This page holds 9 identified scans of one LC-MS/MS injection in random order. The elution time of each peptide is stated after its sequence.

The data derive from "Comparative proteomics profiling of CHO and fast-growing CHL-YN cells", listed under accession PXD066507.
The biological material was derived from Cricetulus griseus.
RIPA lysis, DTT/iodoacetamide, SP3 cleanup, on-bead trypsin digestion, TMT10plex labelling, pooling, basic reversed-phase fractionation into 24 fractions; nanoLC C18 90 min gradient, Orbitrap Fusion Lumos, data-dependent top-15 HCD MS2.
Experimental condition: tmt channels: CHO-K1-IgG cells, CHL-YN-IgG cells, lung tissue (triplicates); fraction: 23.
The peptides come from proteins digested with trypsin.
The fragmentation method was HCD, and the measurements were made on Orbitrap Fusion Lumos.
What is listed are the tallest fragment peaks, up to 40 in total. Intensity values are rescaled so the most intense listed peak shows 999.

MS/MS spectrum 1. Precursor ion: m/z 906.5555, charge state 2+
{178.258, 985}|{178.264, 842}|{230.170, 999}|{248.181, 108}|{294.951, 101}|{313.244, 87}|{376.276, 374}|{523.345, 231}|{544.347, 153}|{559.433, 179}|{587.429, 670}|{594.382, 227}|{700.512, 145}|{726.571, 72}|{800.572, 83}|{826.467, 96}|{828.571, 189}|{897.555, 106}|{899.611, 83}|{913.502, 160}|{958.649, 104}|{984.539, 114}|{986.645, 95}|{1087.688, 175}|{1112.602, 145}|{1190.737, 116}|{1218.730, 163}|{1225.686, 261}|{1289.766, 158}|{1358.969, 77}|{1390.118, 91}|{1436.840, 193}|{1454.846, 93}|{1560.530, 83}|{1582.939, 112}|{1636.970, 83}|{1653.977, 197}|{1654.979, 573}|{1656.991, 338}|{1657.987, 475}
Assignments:
| m/z | ion |
|---|---|
| 376.276 | y1 +K[TMT6plex] |
| 523.345 | y2 +F |
| 594.382 | y3 +A |
| 826.467 | y5 +TM |
| 913.502 | y6 +S |
| 984.539 | y7 +A |
| 1112.602 | y8 +Q |
| 1225.686 | y9 +I |
| 587.429 | b1 +[TMT6plex]-K[TMT6plex] |
| 700.512 | b2 +I |
| 828.571 | b3 +Q |
| 899.611 | b4 +A |
| 986.645 | b5 +S |
| 1087.688 | b6 +T |
| 544.347 | b6^2+ |
| 1218.730 | b7 +M |
| 1289.766 | b8 +A |
| 1436.840 | b9 +F |
| 559.433 | a1 |
| 800.572 | a3 |
| 958.649 | a5 |
| 1190.737 | a7 |
| 897.555 | precursor-H2O^2+ |
| 230.170 | whole tag |
Likeliest peptide: [TMT6plex]-K[TMT6plex]IQASTMAFK[TMT6plex], probability 0.99
Eluted at 52.3 min

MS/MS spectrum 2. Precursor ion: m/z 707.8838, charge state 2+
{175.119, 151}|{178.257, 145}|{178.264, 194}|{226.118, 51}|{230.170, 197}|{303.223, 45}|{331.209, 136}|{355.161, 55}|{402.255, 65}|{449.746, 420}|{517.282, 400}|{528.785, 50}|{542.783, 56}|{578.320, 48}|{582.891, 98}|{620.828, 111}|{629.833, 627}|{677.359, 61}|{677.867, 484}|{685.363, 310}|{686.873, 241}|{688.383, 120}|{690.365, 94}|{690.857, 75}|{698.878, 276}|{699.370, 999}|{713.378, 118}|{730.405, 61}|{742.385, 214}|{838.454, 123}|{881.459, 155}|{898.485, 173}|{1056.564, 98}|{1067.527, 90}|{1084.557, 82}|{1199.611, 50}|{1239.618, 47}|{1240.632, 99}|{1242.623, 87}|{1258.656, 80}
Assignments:
| m/z | ion |
|---|---|
| 175.119 | y1 +R |
| 331.209 | y3 +VG |
| 685.363 | y6 +PQE |
| 898.485 | y8 +GR |
| 449.746 | y8^2+ |
| 402.255 | b2 +[TMT6plex]-TA |
| 517.282 | b3 +D |
| 730.405 | b5 +GR |
| 1084.557 | b8 +PQE |
| 542.783 | b8^2+ |
| 620.828 | b10^2+ +VG |
| 881.459 | y8-NH3 |
| 713.378 | b5-NH3 |
| 1067.527 | b8-NH3 |
| 303.223 | a1 |
| 1056.564 | a8 |
| 698.878 | precursor-H2O^2+ |
| 699.370 | precursor-NH3^2+ |
| 226.118 | int(PQ) |
| 355.161 | int(PQE) |
| 230.170 | whole tag |
Likeliest peptide: [TMT6plex]-TADGRPQEVGR, probability 0.95
Eluted at 18.6 min

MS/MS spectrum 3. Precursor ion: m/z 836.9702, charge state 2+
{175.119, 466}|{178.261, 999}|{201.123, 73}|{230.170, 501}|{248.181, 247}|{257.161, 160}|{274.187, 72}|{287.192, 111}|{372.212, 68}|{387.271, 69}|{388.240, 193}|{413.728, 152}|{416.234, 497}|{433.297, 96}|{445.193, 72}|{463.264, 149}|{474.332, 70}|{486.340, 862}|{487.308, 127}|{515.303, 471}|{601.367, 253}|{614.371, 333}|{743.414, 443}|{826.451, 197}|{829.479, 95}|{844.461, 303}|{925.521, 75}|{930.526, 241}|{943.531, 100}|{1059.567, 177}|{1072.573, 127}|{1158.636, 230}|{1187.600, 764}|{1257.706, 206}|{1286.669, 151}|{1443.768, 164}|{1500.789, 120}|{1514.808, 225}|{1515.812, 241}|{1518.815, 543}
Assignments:
| m/z | ion |
|---|---|
| 175.119 | y1 +R |
| 274.187 | y2 +V |
| 387.271 | y3 +I |
| 486.340 | y4 +V |
| 601.367 | y5 +D |
| 829.479 | y7 +VE |
| 930.526 | y8 +T |
| 1059.567 | y9 +E |
| 1158.636 | y10 +V |
| 1257.706 | y11 +V |
| 287.192 | b1 +[TMT6plex]-G |
| 416.234 | b2 +E |
| 515.303 | b3 +V |
| 614.371 | b4 +V |
| 743.414 | b5 +E |
| 844.461 | b6 +T |
| 943.531 | b7 +V |
| 1072.573 | b8 +E |
| 1187.600 | b9 +D |
| 1286.669 | b10 +V |
| 257.161 | y2-NH3 |
| 826.451 | b6-H2O |
| 925.521 | b7-H2O |
| 388.240 | a2 |
| 487.308 | a3 |
| 201.123 | int(TV) |
| 445.193 | int(TVED) |
| 230.170 | whole tag |
Likeliest peptide: [TMT6plex]-GEVVETVEDVIVR, probability 0.99
Eluted at 68.8 min

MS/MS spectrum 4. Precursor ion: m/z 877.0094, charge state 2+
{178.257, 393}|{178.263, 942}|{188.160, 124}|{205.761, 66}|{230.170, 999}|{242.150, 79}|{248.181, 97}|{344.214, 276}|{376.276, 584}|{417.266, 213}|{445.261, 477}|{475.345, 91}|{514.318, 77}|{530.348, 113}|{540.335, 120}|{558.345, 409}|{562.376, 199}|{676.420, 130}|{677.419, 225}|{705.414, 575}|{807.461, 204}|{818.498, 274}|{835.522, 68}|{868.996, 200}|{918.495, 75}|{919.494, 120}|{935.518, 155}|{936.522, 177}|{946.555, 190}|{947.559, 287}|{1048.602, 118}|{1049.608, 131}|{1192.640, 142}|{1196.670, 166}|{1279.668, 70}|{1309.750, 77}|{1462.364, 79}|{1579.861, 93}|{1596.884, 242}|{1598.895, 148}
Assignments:
| m/z | ion |
|---|---|
| 376.276 | y1 +K[TMT6plex] |
| 475.345 | y2 +V |
| 562.376 | y3 +S |
| 676.420 | y4 +N |
| 807.461 | y5 +M |
| 935.518 | y6 +Q |
| 1048.602 | y7 +L |
| 344.214 | b1 +[TMT6plex]-N |
| 445.261 | b2 +T |
| 558.345 | b3 +L |
| 705.414 | b4 +F |
| 818.498 | b5 +L |
| 946.555 | b6 +Q |
| 918.495 | y6-NH3 |
| 540.335 | b3-H2O |
| 417.266 | a2 |
| 530.348 | a3 |
| 677.419 | a4 |
| 242.150 | int(LQ) |
| 230.170 | whole tag |
| 936.522 | y6 iso1 |
| 1049.608 | y7 iso1 |
Likeliest peptide: [TMT6plex]-NTLFLQMNSVK[TMT6plex], probability 0.99
Eluted at 64.5 min

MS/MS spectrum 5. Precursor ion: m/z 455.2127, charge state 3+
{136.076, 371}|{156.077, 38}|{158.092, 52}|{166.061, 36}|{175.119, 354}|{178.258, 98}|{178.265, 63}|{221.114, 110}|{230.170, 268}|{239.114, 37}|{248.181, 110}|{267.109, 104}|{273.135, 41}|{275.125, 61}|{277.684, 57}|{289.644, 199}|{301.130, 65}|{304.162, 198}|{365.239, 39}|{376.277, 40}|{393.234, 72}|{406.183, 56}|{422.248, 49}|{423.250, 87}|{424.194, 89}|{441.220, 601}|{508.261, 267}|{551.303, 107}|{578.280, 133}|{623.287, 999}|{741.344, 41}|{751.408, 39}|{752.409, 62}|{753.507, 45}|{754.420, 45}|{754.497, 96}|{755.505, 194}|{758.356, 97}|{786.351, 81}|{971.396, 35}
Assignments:
| m/z | ion |
|---|---|
| 175.119 | y1 +R |
| 304.162 | y2 +E |
| 441.220 | y3 +H |
| 221.114 | y3^2+ |
| 578.280 | y4 +H |
| 289.644 | y4^2+ |
| 741.344 | y5 +Y |
| 971.396 | y7 +DD |
| 393.234 | b1 +[TMT6plex]-Y |
| 508.261 | b2 +D |
| 623.287 | b3 +D |
| 786.351 | b4 +Y |
| 158.092 | y1-NH3 |
| 424.194 | y3-NH3 |
| 365.239 | a1 |
| 758.356 | a4 |
| 239.114 | int(HE-CO) |
| 267.109 | int(HE) |
| 273.135 | int(YH-CO) |
| 275.125 | int(HH) |
| 301.130 | int(YH) |
| 136.076 | immonium Y |
| 230.170 | whole tag |
Likeliest peptide: [TMT6plex]-YDDYHHER, probability 0.99
Eluted at 19.9 min

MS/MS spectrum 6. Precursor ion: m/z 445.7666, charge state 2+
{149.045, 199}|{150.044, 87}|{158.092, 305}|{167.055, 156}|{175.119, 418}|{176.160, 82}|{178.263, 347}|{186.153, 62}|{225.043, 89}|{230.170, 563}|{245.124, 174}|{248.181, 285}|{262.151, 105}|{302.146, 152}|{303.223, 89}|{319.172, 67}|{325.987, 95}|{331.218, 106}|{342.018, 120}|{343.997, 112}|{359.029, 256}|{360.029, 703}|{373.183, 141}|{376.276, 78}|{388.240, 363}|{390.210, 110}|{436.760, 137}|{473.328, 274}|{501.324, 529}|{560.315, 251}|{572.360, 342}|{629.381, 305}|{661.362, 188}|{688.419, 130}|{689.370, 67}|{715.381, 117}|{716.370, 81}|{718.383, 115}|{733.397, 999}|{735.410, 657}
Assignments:
| m/z | ion |
|---|---|
| 175.119 | y1 +R |
| 262.151 | y2 +S |
| 319.172 | y3 +G |
| 390.210 | y4 +A |
| 560.315 | y6 +GI |
| 331.218 | b1 +[TMT6plex]-T |
| 388.240 | b2 +G |
| 501.324 | b3 +I |
| 572.360 | b4 +A |
| 629.381 | b5 +G |
| 158.092 | y1-NH3 |
| 245.124 | y2-NH3 |
| 302.146 | y3-NH3 |
| 373.183 | y4-NH3 |
| 303.223 | a1 |
| 473.328 | a3 |
| 436.760 | precursor-H2O^2+ |
| 230.170 | whole tag |
Likeliest peptide: [TMT6plex]-TGIAGSR, probability 0.99
Eluted at 21.4 min

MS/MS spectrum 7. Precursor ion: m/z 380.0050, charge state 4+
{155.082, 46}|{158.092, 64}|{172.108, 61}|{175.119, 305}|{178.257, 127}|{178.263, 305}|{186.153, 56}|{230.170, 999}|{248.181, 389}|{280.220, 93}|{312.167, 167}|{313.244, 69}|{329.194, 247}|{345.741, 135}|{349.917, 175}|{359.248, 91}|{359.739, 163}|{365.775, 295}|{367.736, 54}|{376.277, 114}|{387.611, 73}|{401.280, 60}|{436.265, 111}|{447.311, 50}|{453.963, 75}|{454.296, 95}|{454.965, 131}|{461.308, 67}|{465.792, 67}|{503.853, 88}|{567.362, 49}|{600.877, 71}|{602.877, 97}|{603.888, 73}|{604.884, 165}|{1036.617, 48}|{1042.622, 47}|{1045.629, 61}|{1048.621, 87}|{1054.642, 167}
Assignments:
| m/z | ion |
|---|---|
| 175.119 | y1 +R |
| 329.194 | y3 +PG |
| 465.792 | y6^2+ +MK[TMT6plex]L |
| 359.739 | b2^2+ +[TMT6plex]-K[TMT6plex]M |
| 359.248 | b3^3+ +K[TMT6plex] |
| 158.092 | y1-NH3 |
| 312.167 | y3-NH3 |
| 230.170 | whole tag |
Likeliest peptide: [TMT6plex]-K[TMT6plex]MK[TMT6plex]LPGR, probability 0.99
Eluted at 36.3 min

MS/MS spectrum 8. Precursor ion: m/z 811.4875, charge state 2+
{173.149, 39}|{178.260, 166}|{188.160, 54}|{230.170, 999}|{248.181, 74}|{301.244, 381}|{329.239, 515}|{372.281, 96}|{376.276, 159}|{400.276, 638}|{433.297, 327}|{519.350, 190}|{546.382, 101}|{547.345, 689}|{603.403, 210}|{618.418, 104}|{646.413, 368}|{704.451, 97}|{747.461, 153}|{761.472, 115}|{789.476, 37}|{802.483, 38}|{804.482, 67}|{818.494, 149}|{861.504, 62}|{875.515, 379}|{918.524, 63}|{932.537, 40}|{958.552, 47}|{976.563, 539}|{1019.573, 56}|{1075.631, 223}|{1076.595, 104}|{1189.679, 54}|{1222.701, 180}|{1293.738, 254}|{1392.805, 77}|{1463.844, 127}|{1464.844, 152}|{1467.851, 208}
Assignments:
| m/z | ion |
|---|---|
| 376.276 | y1 +K[TMT6plex] |
| 433.297 | y2 +G |
| 546.382 | y3 +L |
| 603.403 | y4 +G |
| 704.451 | y5 +T |
| 761.472 | y6 +G |
| 818.494 | y7 +G |
| 875.515 | y8 +G |
| 976.563 | y9 +T |
| 1075.631 | y10 +V |
| 1222.701 | y11 +F |
| 1293.738 | y12 +A |
| 329.239 | b1 +[TMT6plex]-V |
| 400.276 | b2 +A |
| 547.345 | b3 +F |
| 646.413 | b4 +V |
| 747.461 | b5 +T |
| 804.482 | b6 +G |
| 861.504 | b7 +G |
| 918.524 | b8 +G |
| 1019.573 | b9 +T |
| 1076.595 | b10 +G |
| 1189.679 | b11 +L |
| 958.552 | y9-H2O |
| 301.244 | a1 |
| 372.281 | a2 |
| 519.350 | a3 |
| 618.418 | a4 |
| 802.483 | precursor-H2O^2+ |
| 230.170 | whole tag |
Likeliest peptide: [TMT6plex]-VAFVTGGGTGLGK[TMT6plex], probability 0.99
Eluted at 58.5 min

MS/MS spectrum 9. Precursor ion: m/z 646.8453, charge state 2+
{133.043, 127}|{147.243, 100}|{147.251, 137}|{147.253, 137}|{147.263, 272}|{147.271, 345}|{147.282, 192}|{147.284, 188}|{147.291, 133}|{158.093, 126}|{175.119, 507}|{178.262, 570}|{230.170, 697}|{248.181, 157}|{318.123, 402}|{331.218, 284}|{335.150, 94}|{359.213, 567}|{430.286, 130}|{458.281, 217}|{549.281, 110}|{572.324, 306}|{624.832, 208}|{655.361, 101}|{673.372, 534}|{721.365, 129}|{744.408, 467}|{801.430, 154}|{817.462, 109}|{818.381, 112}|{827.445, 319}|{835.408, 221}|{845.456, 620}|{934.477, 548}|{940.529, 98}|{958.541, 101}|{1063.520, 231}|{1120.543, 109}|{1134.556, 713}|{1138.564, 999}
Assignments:
| m/z | ion |
|---|---|
| 175.119 | y1 +R |
| 335.150 | y2 +C[Carbamidomethyl] |
| 549.281 | y4 +TL |
| 721.365 | y6 +TA |
| 835.408 | y7 +N |
| 934.477 | y8 +V |
| 359.213 | b1 +[TMT6plex]-E |
| 458.281 | b2 +V |
| 572.324 | b3 +N |
| 673.372 | b4 +T |
| 744.408 | b5 +A |
| 845.456 | b6 +T |
| 958.541 | b7 +L |
| 158.093 | y1-NH3 |
| 318.123 | y2-NH3 |
| 818.381 | y7-NH3 |
| 655.361 | b4-H2O |
| 827.445 | b6-H2O |
| 940.529 | b7-H2O |
| 331.218 | a1 |
| 430.286 | a2 |
| 817.462 | a6 |
| 133.043 | immonium C(cam) |
| 230.170 | whole tag |
Likeliest peptide: [TMT6plex]-EVNTATLC[Carbamidomethyl]R, probability 0.99
Eluted at 36.6 min